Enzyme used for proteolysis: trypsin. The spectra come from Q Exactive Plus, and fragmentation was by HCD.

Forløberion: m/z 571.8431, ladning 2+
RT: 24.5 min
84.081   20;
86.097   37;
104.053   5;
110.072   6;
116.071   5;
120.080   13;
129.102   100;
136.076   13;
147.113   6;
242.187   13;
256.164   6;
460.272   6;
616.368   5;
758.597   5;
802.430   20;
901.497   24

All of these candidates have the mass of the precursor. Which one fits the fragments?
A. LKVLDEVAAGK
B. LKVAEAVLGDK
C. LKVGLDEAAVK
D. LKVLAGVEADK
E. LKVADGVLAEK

Selected: E, LKVADGVLAEK.

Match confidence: confident
Assignments:
- 84.081: K-NH3 immonium
- 86.097: L/I immonium
- 129.102: y1-H2O
- 147.113: y1
- 242.187: b2
- 460.272: y4
- 616.368: y6
- 802.430: y8
- 901.497: y9